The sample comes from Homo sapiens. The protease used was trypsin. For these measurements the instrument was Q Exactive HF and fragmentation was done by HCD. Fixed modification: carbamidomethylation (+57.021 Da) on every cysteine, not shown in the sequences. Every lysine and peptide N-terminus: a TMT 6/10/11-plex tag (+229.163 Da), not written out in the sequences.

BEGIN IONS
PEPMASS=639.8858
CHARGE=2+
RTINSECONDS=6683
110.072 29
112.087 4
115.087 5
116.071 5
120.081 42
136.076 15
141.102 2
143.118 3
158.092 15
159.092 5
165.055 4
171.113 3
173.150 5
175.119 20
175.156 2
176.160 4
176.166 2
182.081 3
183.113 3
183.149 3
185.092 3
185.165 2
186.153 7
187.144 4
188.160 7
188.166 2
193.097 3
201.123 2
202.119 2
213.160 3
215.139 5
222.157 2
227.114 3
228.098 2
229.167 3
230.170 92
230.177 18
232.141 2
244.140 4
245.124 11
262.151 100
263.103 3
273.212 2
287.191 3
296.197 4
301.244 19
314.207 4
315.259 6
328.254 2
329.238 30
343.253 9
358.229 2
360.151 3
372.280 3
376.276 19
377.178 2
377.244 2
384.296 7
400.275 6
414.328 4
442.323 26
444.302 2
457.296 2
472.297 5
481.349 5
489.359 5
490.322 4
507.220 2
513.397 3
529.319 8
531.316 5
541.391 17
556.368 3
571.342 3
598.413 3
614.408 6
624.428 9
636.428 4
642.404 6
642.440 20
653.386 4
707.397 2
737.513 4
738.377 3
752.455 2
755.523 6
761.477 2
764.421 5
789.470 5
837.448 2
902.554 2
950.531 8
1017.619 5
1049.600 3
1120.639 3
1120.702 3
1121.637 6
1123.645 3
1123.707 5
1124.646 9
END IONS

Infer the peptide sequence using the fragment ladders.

The precursor is at m/z 639.8858, its charge is 2+, and its neutral mass is 1277.757 Da.

Here is the y series, read from the C-terminus and starting from water plus a proton (19.018):
y1 175.119: +156.101 = R
y2 262.151: +87.032 = S
y3 377.178: +115.027 = D
y? 738.377: +361.199 = an open gap
y? 837.448: +99.071 = V
y? 950.531: +113.083 = L/I
Subtracting the last y ion from MH+: 328.23 = V with the terminal +229.16

In the b series, reading runs from the N-terminus and begins at a proton (1.007):
b1 329.238: +328.231 = V with the terminal +229.16
b2 442.323: +113.085 = L/I
b3 541.391: +99.068 = V
b4 642.440: +101.049 = T
b5 755.523: +113.083 = L/I
b7 1017.619: +262.096 = maybe D + F, or M + M; order not shown
Beyond the last b ion, up to the whole peptide (MH+, less water): 243.13 = maybe R + S; order not shown

From b 755.523, y 377.178 and the neutral mass: 147.07 = F

Calculated mass 1277.755 Da; matched peptide VLVTLFDSR. Note that the steps do not separate L from I.

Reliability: 99%
Peak assignments: 112.087 immonium R-NH3, 120.081 immonium F, 158.092 y1-NH3, 175.119 y1, 183.113 internal VT-H2O, 185.165 internal LV-CO, 187.144 internal TL-CO, 201.123 internal VT, 213.160 internal LV, 215.139 internal TL, 230.170 cleaved tag, 244.140 y2-H2O, 245.124 y2-NH3, 262.151 y2, 263.103 internal FD, 296.197 internal LVT-H2O, 301.244 a1, 314.207 internal LVT, 329.238 b1, 360.151 y3-NH3, 377.178 y3, 414.328 a2, 442.323 b2, 507.220 y4-NH3, 513.397 a3, 541.391 b3, 624.428 b4-H2O, 642.440 b4, 737.513 b5-H2O, 738.377 y6, 755.523 b5, 837.448 y7, 950.531 y8, 1017.619 b7